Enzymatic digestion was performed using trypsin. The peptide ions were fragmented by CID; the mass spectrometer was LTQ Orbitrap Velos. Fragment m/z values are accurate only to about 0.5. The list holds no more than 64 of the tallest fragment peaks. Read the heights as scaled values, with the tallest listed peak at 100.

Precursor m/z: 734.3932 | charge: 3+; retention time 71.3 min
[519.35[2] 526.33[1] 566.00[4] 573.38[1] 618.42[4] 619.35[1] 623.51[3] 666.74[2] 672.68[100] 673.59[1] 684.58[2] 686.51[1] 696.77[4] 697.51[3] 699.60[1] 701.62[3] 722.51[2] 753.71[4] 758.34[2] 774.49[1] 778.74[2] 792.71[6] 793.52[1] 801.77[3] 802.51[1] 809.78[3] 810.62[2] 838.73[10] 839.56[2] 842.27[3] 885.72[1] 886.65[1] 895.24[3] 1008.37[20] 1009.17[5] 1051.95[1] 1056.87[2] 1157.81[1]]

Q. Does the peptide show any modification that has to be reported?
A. Nope.

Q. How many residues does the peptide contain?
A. It has 20 residues.

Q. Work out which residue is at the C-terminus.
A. R (arginine).

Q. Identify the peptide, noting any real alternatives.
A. VSPELGLIFDPMKGVVSEQR (99%)

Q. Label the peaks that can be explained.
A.
ion	m/z
y5	618.42
y10^2	566.00
y11^2 +D	623.51
y13^2 +IF	753.71
y15^2 +GL	838.73
y16^2 +L	895.24
y18^2 +PE	1008.37
y18^3	672.68
y19^3 +S	701.62
b8	809.78
b16^2	842.27
y5 M+1	619.35
b8 M+1	810.62